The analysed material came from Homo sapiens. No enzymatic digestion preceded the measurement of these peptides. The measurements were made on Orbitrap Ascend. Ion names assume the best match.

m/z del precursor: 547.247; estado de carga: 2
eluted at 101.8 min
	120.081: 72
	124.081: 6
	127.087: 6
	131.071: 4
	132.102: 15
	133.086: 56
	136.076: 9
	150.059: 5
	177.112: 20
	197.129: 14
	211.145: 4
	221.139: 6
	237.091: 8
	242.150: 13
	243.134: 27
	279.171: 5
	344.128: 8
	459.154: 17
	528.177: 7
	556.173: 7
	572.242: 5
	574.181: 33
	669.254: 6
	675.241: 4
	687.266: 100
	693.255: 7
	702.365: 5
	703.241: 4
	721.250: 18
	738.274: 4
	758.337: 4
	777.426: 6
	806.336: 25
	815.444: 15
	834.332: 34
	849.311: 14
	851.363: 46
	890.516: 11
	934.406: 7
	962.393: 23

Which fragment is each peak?
687.266	b6
120.081	Imm-F
834.332	b7
574.181	internal PMDDD
243.134	y2-NH3
806.336	a7
962.393	b8
721.250	internal PMDDDF
459.154	internal PMDD
132.102	y1
242.150	y2-H2O
344.128	internal PMD
669.254	b6-H2O
572.242	b5
211.145	b2

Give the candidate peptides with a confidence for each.
IPMDDDFQL
Match probability: 0.99
Other possibilities: none